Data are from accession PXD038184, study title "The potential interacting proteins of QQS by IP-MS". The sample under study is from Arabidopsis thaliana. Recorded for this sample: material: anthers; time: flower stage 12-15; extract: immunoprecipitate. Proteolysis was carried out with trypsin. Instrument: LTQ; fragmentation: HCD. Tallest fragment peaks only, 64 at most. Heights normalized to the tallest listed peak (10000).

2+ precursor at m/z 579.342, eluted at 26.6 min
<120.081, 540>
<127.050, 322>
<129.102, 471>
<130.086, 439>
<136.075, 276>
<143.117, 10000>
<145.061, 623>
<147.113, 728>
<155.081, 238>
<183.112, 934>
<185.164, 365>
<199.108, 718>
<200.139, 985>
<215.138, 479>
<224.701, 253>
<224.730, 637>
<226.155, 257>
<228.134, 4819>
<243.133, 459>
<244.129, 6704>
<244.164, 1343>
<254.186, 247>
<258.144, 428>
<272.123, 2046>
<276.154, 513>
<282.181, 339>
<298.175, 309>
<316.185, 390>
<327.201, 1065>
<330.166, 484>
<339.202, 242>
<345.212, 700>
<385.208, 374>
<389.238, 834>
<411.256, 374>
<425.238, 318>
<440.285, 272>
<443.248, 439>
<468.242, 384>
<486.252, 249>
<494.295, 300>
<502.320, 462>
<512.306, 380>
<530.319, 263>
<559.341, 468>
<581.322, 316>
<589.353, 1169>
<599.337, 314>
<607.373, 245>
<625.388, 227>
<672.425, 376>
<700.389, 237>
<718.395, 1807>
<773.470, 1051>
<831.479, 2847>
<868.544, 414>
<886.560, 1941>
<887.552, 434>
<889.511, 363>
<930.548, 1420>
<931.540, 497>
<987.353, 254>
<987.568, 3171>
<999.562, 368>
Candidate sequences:
- [Carbamidomethyl]-DVLTITLTPK	0.50
- D[Carbamidomethyl]VLTITLTPK	0.25
Neutral mass: 1156.669 Da
Explained peaks under the best match: 147.113 y1, 244.164 y2, 345.212 y3, 559.341 y5, 672.425 y6, 773.470 y7, 886.560 y8, 272.123 b2, 385.208 b3, 486.252 b4, 599.337 b5, 700.389 b6, 129.102 y1-H2O, 130.086 y1-NH3, 226.155 y2-H2O, 327.201 y3-H2O, 440.285 y4-H2O, 868.544 y8-H2O, 468.242 b4-H2O, 581.322 b5-H2O, 145.061 a1, 244.129 a2, 298.175 int TIT-H2O, 316.185 int TIT